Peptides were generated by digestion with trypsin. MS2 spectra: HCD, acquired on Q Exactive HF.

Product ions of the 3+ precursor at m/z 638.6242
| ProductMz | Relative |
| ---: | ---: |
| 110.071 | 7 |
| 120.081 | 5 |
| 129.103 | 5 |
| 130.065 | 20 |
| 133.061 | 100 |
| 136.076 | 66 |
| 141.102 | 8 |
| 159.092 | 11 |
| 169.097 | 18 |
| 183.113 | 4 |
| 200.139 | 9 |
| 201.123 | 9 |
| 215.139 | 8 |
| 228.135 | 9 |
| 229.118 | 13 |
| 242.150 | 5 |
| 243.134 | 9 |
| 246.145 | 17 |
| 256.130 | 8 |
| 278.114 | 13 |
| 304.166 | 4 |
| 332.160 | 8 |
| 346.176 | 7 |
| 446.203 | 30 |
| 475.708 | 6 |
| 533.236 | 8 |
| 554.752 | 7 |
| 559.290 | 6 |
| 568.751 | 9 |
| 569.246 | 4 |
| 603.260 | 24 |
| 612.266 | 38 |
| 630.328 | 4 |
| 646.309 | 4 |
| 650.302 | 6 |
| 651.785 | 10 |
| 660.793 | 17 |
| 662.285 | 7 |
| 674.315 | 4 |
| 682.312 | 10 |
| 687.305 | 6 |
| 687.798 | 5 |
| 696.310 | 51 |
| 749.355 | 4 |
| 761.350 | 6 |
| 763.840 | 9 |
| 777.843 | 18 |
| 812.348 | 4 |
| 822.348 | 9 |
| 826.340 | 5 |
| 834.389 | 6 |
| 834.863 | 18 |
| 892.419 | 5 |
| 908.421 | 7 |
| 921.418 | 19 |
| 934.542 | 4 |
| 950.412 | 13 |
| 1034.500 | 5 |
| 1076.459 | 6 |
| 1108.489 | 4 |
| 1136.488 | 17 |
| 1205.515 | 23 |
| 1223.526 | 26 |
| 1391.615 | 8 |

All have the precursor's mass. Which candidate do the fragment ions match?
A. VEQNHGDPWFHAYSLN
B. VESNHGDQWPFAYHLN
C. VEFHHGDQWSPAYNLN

C fits best. Matching the b and y ions to the spectrum gives 4 for A, 5 for B and 16 for C.

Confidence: firm
Ion assignments:
y(1) +N 133.061
y(2) +L 246.145
b(2) +VE 229.118
b(5) +FHH 650.302
b(7) +GD 822.348
b(8) +Q 950.412
b(8)++ 475.708
b(9) +W 1136.488
b(9)++ 568.751
b(10) +S 1223.526
b(10)++ 612.266
b(11)++ +P 660.793
b(12) +A 1391.615
b(12)++ 696.310
b(13)++ +Y 777.843
b(14)++ +N 834.863
y(2)-H2O 228.135
y(6)-NH3 674.315
y(7)-NH3 761.350
b(10)-H2O 1205.515
b(10)-H2O++ 603.260
b(11)-H2O++ 651.785
b(12)-H2O++ 687.305
b(12)-NH3++ 687.798
b(14)-NH3++ 826.340
a(2) 201.123
a(9) 1108.489
internal PA-CO 141.102
internal PA 169.097
internal SPA 256.130
internal YN 278.114
internal PAY 332.160
internal PAYN 446.203
internal PAYNL 559.290
imm. H 110.071
imm. F 120.081
imm. Y 136.076
imm. W 159.092